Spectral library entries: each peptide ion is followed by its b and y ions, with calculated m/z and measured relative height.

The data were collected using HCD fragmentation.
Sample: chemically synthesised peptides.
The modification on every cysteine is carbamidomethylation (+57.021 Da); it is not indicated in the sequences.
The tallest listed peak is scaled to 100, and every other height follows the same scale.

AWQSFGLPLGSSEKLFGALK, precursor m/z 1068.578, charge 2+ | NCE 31
147.11[5] y1
258.12[24] b2
260.20[6] y2
331.23[2] y3
386.18[17] b3
388.26[11] y4
473.21[10] b4
535.32[10] y5
568.82[1] y11^2
620.28[2] b5
648.41[8] y6
673.89[16] y13^2
677.30[12] b6
730.43[3] y14^2
758.94[3] y15^2
776.50[7] y7
790.39[13] b7
832.47[4] y16^2
875.99[4] y17^2
887.44[1] b8
905.55[2] y8
940.02[4] y18^2
992.58[4] y9
1000.53[1] b9
1033.06[1] y19^2
1079.61[4] y10
1136.63[17] y11
1249.72[4] y12
1346.77[100] y13
1459.85[5] y14
1516.87[14] y15
1601.83[1] b15
1663.94[2] y16
1748.90[1] b16
1750.97[3] y17

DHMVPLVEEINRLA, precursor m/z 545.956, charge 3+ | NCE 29
203.14[12] y2
253.09[14] b2
290.63[6] b5^2
293.69[4] y5^2
347.17[7] b6^2
358.21[2] y6^2
359.24[10] y3
384.13[26] b3
396.71[10] b7^2
422.73[5] y7^2
461.23[9] b8^2
472.26[3] y8^2
473.28[63] y4
483.20[95] b4
525.75[2] b9^2
580.25[24] b5
586.37[52] y5
693.34[100] b6
715.41[60] y6
717.36[7] b12^2
773.91[4] b13^2
792.41[31] b7
844.45[73] y7
921.45[10] b8
943.52[10] y8
1050.49[9] b9

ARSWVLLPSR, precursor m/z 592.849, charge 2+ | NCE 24
175.12[77] y1
228.15[63] b2
359.20[59] y3
462.28[64] b8^2
585.37[46] y5
684.44[21] y6
713.41[28] b6
826.49[95] b7
957.55[100] y8
1010.58[47] b9

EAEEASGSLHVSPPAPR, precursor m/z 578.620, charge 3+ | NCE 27
201.09[14] b2
269.16[7] y5^2
272.17[1] y2
330.13[12] b3
430.74[10] y8^2
440.26[6] y4
459.17[1] b4
487.28[4] y9^2
530.80[7] y10^2
537.31[23] y5
559.31[38] y11^2
602.83[100] y12^2
624.35[28] y6
638.34[87] y13^2
702.87[49] y14^2
723.41[13] y7
767.39[35] y15^2
802.90[6] y16^2
860.47[6] y8

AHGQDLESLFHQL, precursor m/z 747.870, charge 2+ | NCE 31
132.10[1] y1
209.10[100] b2
260.16[11] y2
266.12[31] b3
376.17[1] b7^2
394.18[7] b4
397.22[36] y3
419.69[1] b8^2
437.23[1] y7^2
476.23[1] b9^2
509.21[9] b5
544.29[12] y4
615.31[1] y10^2
618.29[12] b11^2
622.29[7] b6
657.37[3] y5
682.32[12] b12^2
712.35[17] y12^2
744.40[9] y6
751.34[9] b7
838.37[6] b8
873.45[6] y7
951.45[11] b9
986.53[6] y8
1098.52[22] b10
1101.56[6] y9
1229.62[2] y10
1235.58[5] b11
1286.64[30] y11

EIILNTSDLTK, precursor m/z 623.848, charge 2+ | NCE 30
147.11[18] y1
243.13[94] b2
248.16[13] y2
356.22[30] b3
361.24[12] y3
446.24[4] y8^2
476.27[8] y4
502.78[5] y9^2
563.30[18] y5
664.35[41] y6
778.39[100] y7
891.48[91] y8
1004.56[58] y9

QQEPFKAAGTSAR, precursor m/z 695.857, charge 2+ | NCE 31
175.12[13] y1
257.12[17] b2
381.22[5] y8^2
386.17[21] b3
454.75[5] y9^2
491.26[18] y5
503.28[38] y10^2
562.29[28] y6
567.80[10] y11^2
633.33[50] y7
761.43[23] y8
908.49[9] y9
1005.55[100] y10
1134.59[32] y11

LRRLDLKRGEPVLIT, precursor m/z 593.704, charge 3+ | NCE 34
120.07[27] y1
213.65[2] b3^2
233.15[14] y2
270.19[3] b2
327.71[39] b5^2
426.29[1] b3
526.35[3] b8^2
554.86[3] b9^2
619.38[14] b10^2
654.40[7] b5
667.90[7] b11^2
717.44[76] b12^2
773.98[100] b13^2
830.52[9] b14^2
1125.70[4] y10

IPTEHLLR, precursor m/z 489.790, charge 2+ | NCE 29
175.12[6] y1
211.14[3] b2
269.68[2] y4^2
288.20[2] y2
312.19[1] b3
334.20[1] y5^2
384.72[7] y6^2
401.29[3] y3
433.25[100] y7^2
441.23[1] b4
538.35[8] y4
578.29[1] b5
667.39[7] y5
691.38[2] b6
768.44[19] y6
804.46[1] b7
865.49[15] y7

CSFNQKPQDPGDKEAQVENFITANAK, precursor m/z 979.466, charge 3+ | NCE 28
248.07[9] b2
332.19[14] y3
403.23[13] y4
504.28[24] y5
509.18[9] b4
637.24[16] b5
751.84[8] b13^2
764.43[11] y7
781.91[16] y14^2
816.36[13] b14^2
878.47[13] y8
916.46[100] y17^2
965.44[8] b17^2
1007.52[23] y9
1086.53[46] y20^2
1105.47[62] b9
1150.58[11] y21^2
1234.64[13] y11
1305.68[12] y12

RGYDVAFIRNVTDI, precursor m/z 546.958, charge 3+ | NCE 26
132.10[21] y1
247.13[31] y2
296.15[1] b5^2
331.67[3] b6^2
348.18[6] y3
377.19[1] b3
405.20[1] b7^2
489.27[1] y8^2
492.22[12] b4
524.79[1] y9^2
539.79[6] b9^2
561.29[1] y5
591.29[17] b5
596.81[8] b10^2
646.35[29] b11^2
662.33[17] b6
696.87[55] b12^2
717.39[5] y6
754.39[100] b13^2
809.39[6] b7
830.47[5] y7
922.48[1] b8
977.54[5] y8
1048.58[1] y9

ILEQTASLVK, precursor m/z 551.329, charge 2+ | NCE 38
147.11[92] y1
227.18[72] b2
246.18[36] y2
356.22[7] b3
359.27[26] y3
446.30[43] y4
517.33[33] y5
618.38[58] y6
746.44[45] y7
875.48[100] y8
988.57[34] y9